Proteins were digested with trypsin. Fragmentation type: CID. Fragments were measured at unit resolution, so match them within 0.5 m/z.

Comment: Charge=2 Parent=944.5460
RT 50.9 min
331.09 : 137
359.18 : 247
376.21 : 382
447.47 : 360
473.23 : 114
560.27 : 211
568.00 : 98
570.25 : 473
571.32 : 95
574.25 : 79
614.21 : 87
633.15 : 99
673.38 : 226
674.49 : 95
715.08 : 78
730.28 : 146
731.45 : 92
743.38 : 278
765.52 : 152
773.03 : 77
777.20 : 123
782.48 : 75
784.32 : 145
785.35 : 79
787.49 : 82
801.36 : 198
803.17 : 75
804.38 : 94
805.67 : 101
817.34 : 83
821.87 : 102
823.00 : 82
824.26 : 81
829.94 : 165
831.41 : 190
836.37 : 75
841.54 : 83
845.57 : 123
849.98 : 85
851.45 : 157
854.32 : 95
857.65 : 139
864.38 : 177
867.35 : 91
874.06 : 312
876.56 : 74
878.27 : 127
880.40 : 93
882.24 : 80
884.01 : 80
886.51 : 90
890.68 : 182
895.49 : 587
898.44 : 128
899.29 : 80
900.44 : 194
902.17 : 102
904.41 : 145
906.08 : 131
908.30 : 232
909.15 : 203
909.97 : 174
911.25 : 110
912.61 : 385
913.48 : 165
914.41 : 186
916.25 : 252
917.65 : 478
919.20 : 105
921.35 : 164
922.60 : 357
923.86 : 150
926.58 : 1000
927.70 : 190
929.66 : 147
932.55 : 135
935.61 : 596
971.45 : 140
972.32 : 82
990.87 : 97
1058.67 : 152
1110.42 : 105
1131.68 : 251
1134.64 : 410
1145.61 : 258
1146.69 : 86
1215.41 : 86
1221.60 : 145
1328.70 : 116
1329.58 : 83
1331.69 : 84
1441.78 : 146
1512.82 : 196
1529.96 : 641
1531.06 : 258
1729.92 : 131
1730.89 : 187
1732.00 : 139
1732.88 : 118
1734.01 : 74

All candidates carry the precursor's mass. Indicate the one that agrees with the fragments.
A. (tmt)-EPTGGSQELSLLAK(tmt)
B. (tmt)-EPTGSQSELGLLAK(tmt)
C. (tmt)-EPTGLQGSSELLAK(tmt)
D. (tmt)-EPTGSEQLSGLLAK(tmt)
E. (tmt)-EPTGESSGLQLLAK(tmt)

Choice E, (tmt)-EPTGESSGLQLLAK(tmt). b and y ions matched to peaks: 15 for A, 16 for B, 14 for C, 17 for D and 21 for E.

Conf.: firm
Fragment matches: 376.21 -> y1; 447.47 -> y2; 560.27 -> y3; 673.38 -> y4; 801.36 -> y5; 914.41 -> y6; 971.45 -> y7; 1058.67 -> y8; 1145.61 -> y9; 1331.69 -> y11; 1529.96 -> y13; 765.52 -> y13++; 359.18 -> b1; 614.21 -> b4; 743.38 -> b5; 917.65 -> b7; 1215.41 -> b10; 1328.70 -> b11; 1441.78 -> b12; 1512.82 -> b13; 331.09 -> a1; 935.61 -> parent-H2O++; 674.49 -> y4 iso1; 972.32 -> y7 iso1; 1146.69 -> y9 iso1; 1329.58 -> b11 iso1; 1531.06 -> y13 iso1